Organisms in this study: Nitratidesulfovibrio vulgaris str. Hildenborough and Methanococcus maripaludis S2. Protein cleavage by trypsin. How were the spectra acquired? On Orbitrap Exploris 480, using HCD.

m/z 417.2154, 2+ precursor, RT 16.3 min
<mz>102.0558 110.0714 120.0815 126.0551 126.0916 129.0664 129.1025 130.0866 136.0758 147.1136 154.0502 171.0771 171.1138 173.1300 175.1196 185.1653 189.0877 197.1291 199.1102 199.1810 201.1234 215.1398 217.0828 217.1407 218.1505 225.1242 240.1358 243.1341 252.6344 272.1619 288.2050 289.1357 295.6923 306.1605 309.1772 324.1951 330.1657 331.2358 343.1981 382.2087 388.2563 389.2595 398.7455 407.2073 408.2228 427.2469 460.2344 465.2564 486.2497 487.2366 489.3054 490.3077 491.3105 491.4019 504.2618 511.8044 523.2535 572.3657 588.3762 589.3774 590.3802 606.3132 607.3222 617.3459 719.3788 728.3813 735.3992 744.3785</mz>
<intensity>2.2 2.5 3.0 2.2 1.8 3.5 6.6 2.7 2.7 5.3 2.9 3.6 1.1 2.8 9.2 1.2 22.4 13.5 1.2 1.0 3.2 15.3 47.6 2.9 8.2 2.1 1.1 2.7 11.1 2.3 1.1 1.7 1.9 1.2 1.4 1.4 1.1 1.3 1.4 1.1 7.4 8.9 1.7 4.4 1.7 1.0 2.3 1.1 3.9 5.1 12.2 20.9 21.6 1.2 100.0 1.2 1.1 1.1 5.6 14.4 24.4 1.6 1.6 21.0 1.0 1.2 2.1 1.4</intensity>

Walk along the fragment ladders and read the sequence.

The 2+ precursor at m/z 417.2154 corresponds to a neutral mass of 832.416 Da.

y ladder as read from the C-terminus, with water plus a proton (19.018) as the base:
y1 175.1196: +156.1018 = R
y2 306.1605: +131.0409 = M
y3 407.2073: +101.0468 = T
y4 504.2618: +97.0545 = P
y5 617.3459: +113.0841 = L/I
Gap from the last y ion to MH+: 216.08 = a gap that fits C + L/I, or D + T, or E + S (order open)

b series, read from the N-terminus, starting from a proton (1.007):
b2 217.0828: +216.0755 = a gap that fits C + L/I, or D + T, or E + S (order open)
b3 330.1657: +113.0829 = L/I

These steps get as far as {216.0755}LPTMR, leaving the gaps open. Read L as L or I.

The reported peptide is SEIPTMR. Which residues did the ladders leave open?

The gap of 216.0755 is SE, calculated 216.075.
Whole peptide: calculated 832.411 Da, measured 832.416.

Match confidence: high, 99%
Annotation: imm E (102.06); PT-CO internal (171.11); y1 (175.12); a2 (189.09); PT internal (199.11); b2 (217.08); y4++ (252.63); y2-NH3 (289.14); y2 (306.16); y5++ (309.18); b3 (330.17); y3 (407.21); y4-H2O (486.25); y4-NH3 (487.24); y4 (504.26); y5 (617.35); y6-H2O (728.38)
Likely interfering peptide: EIVTGLAK (2+), giving y1 (147.11); y2 (218.15); b2 (243.13); y3 (331.24); y4 (388.26); y5 (489.31); y6 (588.38)